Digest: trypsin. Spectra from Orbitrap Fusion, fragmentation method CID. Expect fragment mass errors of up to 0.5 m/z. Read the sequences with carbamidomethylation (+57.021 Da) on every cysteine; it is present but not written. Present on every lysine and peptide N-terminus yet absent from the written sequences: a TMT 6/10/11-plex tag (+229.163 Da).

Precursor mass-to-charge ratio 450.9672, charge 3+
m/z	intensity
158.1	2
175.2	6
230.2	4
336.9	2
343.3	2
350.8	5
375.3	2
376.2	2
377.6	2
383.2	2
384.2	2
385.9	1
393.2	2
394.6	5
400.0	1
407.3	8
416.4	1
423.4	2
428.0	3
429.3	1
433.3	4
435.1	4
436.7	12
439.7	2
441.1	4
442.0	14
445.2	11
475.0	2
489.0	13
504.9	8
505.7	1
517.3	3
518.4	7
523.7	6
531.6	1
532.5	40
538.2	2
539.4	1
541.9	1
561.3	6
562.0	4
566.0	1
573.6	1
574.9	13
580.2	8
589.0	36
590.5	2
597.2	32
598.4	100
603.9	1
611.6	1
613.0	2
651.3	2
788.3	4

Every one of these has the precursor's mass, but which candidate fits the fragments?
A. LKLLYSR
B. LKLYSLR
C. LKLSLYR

Candidate B.

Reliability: 99%
Fragment annotation:
  175.2 y1
  343.3 b1
  350.8 b2(2+)
  375.3 y3
  407.3 b3(2+)
  445.2 prec-H2O(3+)
  489.0 b4(2+)
  504.9 y6(2+)
  532.5 b5(2+)
  580.2 b6-H2O(2+)
  589.0 b6(2+)
  651.3 y5